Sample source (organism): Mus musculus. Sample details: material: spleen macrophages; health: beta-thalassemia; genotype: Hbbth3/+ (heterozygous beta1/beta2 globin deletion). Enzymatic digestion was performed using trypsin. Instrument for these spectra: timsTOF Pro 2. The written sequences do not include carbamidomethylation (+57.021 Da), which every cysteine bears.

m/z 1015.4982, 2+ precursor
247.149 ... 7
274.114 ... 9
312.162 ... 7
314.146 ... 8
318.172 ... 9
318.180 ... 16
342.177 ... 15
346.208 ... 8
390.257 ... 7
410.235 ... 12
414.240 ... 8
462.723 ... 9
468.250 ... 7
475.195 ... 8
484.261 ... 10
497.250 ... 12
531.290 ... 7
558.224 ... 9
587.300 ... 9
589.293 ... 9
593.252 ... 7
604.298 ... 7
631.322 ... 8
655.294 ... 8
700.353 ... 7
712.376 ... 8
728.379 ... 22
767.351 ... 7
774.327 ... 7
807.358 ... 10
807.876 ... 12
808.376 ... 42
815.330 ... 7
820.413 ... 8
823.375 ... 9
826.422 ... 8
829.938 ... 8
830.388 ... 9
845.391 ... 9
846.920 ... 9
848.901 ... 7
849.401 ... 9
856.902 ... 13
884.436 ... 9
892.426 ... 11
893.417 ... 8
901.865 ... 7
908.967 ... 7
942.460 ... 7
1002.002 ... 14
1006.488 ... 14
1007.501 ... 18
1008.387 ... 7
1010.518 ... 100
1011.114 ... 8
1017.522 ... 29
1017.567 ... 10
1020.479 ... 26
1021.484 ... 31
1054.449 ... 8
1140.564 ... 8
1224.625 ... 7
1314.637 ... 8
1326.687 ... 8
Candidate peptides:
  FVAVGDW(+31.99)GGVPNAPFHTAR: 0.40
  something unlisted: 0.60
Measured neutral mass: 2028.982 Da
Labelled peaks:
  484.261 y(4)
  631.322 y(5)
  728.379 y(6)
  1010.518 y(9)
  856.902 y(16)++
  892.426 y(17)++
  247.149 b(2)
  318.180 b(3)
  589.293 b(6)
  807.358 b(7)
  1020.479 b(10)
  497.250 y(9)-NH3++
  1006.488 prec-H2O++
  1021.484 b(10) isotope